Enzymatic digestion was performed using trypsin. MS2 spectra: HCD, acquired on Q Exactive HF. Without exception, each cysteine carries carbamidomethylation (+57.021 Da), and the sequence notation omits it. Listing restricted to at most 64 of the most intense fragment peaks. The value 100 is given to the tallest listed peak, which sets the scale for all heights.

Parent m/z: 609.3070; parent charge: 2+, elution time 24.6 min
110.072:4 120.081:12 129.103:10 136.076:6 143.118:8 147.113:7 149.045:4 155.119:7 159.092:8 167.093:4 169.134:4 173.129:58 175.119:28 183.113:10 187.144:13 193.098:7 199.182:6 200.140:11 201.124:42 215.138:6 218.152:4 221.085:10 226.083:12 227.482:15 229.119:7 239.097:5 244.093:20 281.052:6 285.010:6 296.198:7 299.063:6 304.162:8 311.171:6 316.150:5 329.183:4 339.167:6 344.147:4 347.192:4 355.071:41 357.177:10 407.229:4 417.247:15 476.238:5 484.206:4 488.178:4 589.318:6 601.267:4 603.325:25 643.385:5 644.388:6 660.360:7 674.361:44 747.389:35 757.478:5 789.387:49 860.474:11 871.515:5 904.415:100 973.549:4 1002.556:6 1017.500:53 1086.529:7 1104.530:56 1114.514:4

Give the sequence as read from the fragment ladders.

Taking the precursor at m/z 609.3070 with its charge of 2+, we get a neutral mass of 1216.599 Da.

Take water plus a proton (19.018) as the start and read the y series from the C-terminus:
y1 175.119: +156.101 = R
y2 304.162: +129.043 = E
y3 417.247: +113.085 = L/I
y4 603.325: +186.078 = W
y5 674.361: +71.036 = A
y6 789.387: +115.026 = D
y7 904.415: +115.028 = D
y8 1017.500: +113.085 = L/I
y9 1104.530: +87.030 = S
From the end of the y ladder to the whole peptide (MH+): 113.08 = L/I

The peptide matched here is LSIDDAWLER; its mass is calculated as 1216.609 Da. These steps cannot tell L from I.

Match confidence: probable, 90%
Assigned peaks:
| m/z | ion |
|---|---|
| 159.09 | immonium W |
| 173.13 | a2 |
| 175.12 | y1 |
| 183.11 | b2-H2O |
| 201.12 | b2 |
| 229.12 | int ID |
| 296.20 | b3-H2O |
| 304.16 | y2 |
| 316.15 | int SID |
| 344.15 | int IDD |
| 417.25 | y3 |
| 488.18 | int DDAW |
| 603.33 | y4 |
| 674.36 | y5 |
| 789.39 | y6 |
| 904.42 | y7 |
| 1017.50 | y8 |
| 1086.53 | y9-H2O |
| 1104.53 | y9 |